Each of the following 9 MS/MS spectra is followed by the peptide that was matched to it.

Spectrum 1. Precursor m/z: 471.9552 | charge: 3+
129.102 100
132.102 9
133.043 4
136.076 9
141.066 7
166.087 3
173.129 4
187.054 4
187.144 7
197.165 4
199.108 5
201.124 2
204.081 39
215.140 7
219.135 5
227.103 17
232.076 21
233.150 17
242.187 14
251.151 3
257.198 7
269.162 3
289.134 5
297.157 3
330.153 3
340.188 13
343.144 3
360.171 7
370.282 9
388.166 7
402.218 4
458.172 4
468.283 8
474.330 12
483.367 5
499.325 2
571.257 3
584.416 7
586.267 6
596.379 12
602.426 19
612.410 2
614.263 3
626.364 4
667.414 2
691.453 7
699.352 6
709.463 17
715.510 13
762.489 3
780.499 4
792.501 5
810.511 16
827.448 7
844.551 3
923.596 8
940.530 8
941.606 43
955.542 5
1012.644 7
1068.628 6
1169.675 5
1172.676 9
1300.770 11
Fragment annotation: y1+ +L 132.102, y2+ +T 233.150, y4+ +KI 474.330, y5+ +K 602.426, y6+ +I 715.510, y7+ +E 844.551, y8+ +P 941.606, y9+ +A 1012.644, y10+ +C[Carbamidomethyl] 1172.676, y11+ +K 1300.770, b2+ +IK 242.187, b3+ +C[Carbamidomethyl] 402.218, b6+ +APE 699.352, b8+ +IK 940.530, b9+ +K 1068.628, y2-H2O+ 215.140, y5-H2O+ 584.416, y8-H2O+ 923.596, int(PEI) 340.188, int(KC[Carbamidomethyl]A) 360.171, int(IKK) 370.282, int(C[Carbamidomethyl]APE) 458.172, int(PEIK) 468.283, int(IKKI) 483.367, int(EIKK) 499.325, int(PEIKK) 596.379, int(PEIKKI) 709.463, imm C(cam) 133.043
Sequence: IKC[Carbamidomethyl]APEIKKITL
P(correct): 99%

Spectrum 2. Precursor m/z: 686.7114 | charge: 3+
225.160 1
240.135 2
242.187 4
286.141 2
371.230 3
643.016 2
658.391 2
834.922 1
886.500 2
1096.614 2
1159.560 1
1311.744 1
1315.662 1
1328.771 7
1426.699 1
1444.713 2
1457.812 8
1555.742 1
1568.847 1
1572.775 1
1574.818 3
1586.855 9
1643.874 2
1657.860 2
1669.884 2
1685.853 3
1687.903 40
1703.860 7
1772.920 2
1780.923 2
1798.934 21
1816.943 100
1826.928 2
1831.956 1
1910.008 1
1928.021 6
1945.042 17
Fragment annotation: y5+ 658.391, y7+ +VE 886.500, y11+ 1328.771, y12+ +E 1457.812, y13+ +E 1586.855, y14+ +T 1687.903, y15+ +E 1816.943, y16+ +K 1945.042, b2+ +LK 242.187, b3+ +E 371.230, y9-NH3+ 1096.614, y11-NH3+ 1311.744, y13-H2O+ 1568.847, y14-H2O+ 1669.884, y15-H2O+ 1798.934, y16-NH3+ 1928.021, b2-NH3+ 225.160, b16-NH3+ 1910.008
Sequence: LKETEESKARVEREQLL
P(correct): 99%

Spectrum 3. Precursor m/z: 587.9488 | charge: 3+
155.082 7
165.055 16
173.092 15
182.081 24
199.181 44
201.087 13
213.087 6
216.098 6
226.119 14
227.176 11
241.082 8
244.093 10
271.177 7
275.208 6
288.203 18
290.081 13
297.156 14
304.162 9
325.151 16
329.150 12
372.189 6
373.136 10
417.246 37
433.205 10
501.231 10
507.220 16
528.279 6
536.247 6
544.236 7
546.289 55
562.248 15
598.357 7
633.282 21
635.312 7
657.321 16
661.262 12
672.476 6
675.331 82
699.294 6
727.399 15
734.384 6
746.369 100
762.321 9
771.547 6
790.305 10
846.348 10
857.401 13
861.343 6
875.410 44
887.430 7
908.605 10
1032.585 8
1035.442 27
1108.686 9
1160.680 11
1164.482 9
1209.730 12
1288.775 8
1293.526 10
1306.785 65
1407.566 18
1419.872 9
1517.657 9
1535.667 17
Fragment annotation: y2+ +RL 288.203, y3+ +E 417.246, y4+ +E 546.289, y5+ +E 675.331, y6+ +A 746.369, y7+ +E 875.410, y8+ +C[Carbamidomethyl] 1035.442, y9+ +E 1164.482, y10+ +E 1293.526, y11+ +N 1407.566, y12+ +K 1535.667, b2+ +LL 227.176, b5+ +KNE 598.357, b6+ +E 727.399, b7+ +C[Carbamidomethyl] 887.430, y2-NH3+ 271.177, y4-H2O+ 528.279, y5-H2O+ 657.321, y7-H2O+ 857.401, y12-H2O+ 1517.657, a2+ 199.181, int(EA-CO) 173.092, int(EA) 201.087, int(NE-CO) 216.098, int(NE) 244.093, int(EC[Carbamidomethyl]) 290.081, int(KNE) 372.189, int(NEE) 373.136, int(KNEE) 501.231, int(EEER) 544.236
Sequence: LLKNEEC[Carbamidomethyl]EAEEERL
P(correct): 99%

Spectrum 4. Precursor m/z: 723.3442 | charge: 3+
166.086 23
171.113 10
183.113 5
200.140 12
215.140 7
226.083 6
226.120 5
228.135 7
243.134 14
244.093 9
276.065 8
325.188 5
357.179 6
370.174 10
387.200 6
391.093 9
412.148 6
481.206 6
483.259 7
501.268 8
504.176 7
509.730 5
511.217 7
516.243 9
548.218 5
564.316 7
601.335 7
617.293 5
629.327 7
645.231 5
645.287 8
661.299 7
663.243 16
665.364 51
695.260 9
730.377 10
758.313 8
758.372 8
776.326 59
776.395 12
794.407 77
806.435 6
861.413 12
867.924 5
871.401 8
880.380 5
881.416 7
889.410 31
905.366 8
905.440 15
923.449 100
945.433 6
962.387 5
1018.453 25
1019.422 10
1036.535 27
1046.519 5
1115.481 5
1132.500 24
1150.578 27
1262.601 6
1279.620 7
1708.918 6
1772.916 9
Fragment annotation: y1+ +F 166.086, y4+ +REL 564.316, y5+ +T 665.364, y6+ +E 794.407, y7+ +E 923.449, y8+ +L 1036.535, y9+ +N 1150.578, y10+ +E 1279.620, b2+ +IG 171.113, b5+ +SKD 501.268, b6+ +C[Carbamidomethyl] 661.299, b7+ +D 776.326, b8+ +L 889.410, b9+ +E 1018.453, b9++ 509.730, b10+ +N 1132.500, b16++ 945.433, y6-H2O+ 776.395, y7-H2O+ 905.440, y10-NH3+ 1262.601, b5-H2O+ 483.259, b7-H2O+ 758.313, b8-H2O+ 871.401, a8+ 861.413, int(NL-CO) 200.140, int(LE-CO) 215.140, int(EN-H2O) 226.083, int(NL) 228.135, int(LE) 243.134, int(EN) 244.093, int(DC[Carbamidomethyl]) 276.065, int(LEN) 357.179, int(ETR) 387.200, int(DC[Carbamidomethyl]D) 391.093, int(DC[Carbamidomethyl]DL) 504.176, int(EETR) 516.243
Sequence: IGSKDC[Carbamidomethyl]DLENLEETRELF
P(correct): 99%

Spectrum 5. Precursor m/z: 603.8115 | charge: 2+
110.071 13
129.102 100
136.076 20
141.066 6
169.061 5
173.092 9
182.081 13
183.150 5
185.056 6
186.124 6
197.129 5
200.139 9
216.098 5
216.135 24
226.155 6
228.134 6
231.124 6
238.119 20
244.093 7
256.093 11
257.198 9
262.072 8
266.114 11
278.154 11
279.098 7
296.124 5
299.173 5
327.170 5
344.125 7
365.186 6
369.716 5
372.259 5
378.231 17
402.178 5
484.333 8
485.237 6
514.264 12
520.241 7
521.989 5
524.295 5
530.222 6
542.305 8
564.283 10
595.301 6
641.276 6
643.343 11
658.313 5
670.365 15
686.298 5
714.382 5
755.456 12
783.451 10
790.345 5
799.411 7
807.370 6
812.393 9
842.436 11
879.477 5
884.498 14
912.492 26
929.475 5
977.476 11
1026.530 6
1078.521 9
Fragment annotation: y2+ +KM 278.154, y3+ +S 365.186, y5+ +AQ 564.283, y7+ +QD 807.370, y9+ +AV 977.476, y10+ +T 1078.521, b6+ 643.343, b7+ +A 714.382, b8+ +Q 842.436, b9+ +S 929.475, y7-NH3+ 790.345, precursor-NH3++ 595.301
Sequence: KTAVQDAQSKM
P(correct): 90%

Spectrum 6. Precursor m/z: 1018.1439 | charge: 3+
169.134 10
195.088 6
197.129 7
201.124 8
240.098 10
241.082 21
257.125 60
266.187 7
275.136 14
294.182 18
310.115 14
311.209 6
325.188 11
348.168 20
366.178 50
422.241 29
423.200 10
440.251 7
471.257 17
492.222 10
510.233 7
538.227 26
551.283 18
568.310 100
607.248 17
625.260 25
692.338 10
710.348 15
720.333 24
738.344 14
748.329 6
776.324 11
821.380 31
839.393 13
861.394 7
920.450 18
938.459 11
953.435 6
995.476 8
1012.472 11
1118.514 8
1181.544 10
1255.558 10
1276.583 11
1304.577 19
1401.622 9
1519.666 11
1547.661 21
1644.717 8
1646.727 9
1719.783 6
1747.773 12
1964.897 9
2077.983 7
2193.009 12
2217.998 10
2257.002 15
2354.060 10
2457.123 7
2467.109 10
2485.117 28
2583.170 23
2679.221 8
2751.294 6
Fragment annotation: b2+ +HG 195.088, b3+ +D 310.115, b5+ +SI 510.233, b7+ +TV 710.348, b10+ +GAD 953.435, b19+ 1964.897, b21+ +YE 2257.002, b22+ +P 2354.060, b5-H2O+ 492.222, b7-H2O+ 692.338, precursor-NH3+++ 1012.472
Sequence: HGDSITVGADGEKVDRPDDYEPPVQQEV
P(correct): 90%

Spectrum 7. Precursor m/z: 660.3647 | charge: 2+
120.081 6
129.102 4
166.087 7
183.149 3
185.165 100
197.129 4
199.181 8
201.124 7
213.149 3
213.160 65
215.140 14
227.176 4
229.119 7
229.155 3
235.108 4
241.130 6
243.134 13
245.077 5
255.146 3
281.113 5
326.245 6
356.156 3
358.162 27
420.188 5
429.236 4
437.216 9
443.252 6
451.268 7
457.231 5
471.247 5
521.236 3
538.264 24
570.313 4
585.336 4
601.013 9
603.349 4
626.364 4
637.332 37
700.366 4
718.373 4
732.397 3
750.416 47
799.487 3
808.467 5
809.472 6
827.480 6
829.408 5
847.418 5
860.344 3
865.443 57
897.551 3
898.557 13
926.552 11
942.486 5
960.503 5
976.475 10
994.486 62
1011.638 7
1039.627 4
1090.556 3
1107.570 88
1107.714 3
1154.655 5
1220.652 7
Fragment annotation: y1+ +F 166.087, y2+ +D 281.113, y3+ +R 437.216, y4+ +T 538.264, y5+ +V 637.332, y6+ +I 750.416, y7+ +D 865.443, y8+ +E 994.486, y9+ +I 1107.570, y10+ +I 1220.652, b2+ +VI 213.160, b3+ +I 326.245, b5+ +ED 570.313, y3-NH3+ 420.188, y4-NH3+ 521.236, y8-H2O+ 976.475, a2+ 185.165, int(II-CO) 199.181, int(VT) 201.124, int(IE-CO) 215.140, int(II) 227.176, int(DI) 229.119, int(IE) 243.134, int(ED) 245.077, int(IED) 358.162, int(DIVT) 429.236, int(EDIV) 457.231, int(IIED) 471.247, imm F 120.081
Sequence: VIIEDIVTRDF
P(correct): 99%

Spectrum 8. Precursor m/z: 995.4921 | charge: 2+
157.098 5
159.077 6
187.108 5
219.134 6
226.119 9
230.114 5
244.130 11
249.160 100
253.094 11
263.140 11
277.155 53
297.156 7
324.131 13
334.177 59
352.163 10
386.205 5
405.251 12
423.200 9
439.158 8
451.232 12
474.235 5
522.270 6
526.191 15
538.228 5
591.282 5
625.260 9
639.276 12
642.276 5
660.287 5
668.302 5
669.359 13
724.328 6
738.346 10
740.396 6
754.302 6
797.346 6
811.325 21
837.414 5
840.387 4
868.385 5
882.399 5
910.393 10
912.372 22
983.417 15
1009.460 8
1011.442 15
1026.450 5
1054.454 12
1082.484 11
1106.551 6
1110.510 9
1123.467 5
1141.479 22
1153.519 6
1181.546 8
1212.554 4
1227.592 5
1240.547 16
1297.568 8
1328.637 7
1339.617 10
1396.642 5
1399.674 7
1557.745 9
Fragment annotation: y2+ +SL 219.134, y6+ 669.359, y7+ +A 740.396, y12+ 1227.592, y13+ +T 1328.637, y14+ +A 1399.674, y16+ +SA 1557.745, b2+ +YI 277.155, b3+ +G 334.177, y8-H2O+ 837.414, a2+ 249.160, int(GVS-H2O) 226.119, int(SAA) 230.114, int(GVS) 244.130, int(DAH) 324.131, int(HDV) 352.163, int(AHDV) 423.200, int(DAHD) 439.158, int(HDVV) 451.232
Sequence: YIGVSAATGDLSDAHDVVSL
P(correct): 90%

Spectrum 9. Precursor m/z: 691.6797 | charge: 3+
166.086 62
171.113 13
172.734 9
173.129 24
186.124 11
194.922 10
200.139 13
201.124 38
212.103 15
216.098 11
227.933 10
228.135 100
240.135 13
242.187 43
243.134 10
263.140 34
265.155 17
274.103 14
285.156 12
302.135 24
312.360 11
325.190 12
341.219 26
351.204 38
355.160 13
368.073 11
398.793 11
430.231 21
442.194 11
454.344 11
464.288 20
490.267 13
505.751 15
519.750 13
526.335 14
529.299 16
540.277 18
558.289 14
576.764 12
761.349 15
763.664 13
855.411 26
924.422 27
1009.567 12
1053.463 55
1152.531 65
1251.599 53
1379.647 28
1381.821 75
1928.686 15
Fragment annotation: y1+ +F 166.086, y2+ +V 265.155, b2+ +GL 171.113, b3+ +N 285.156, b9+ 924.422, b10+ +E 1053.463, b11+ +V 1152.531, b11++ 576.764, b12+ +V 1251.599, b13+ +Q 1379.647, b16++ +KSD 855.411, int(SDV) 302.135, int(LNTT) 430.231
Sequence: GLNTTHDNAEVVQKSDVVF
P(correct): 99%

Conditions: The biological material was derived from Caenorhabditis elegans. Digestion enzyme: chymotrypsin.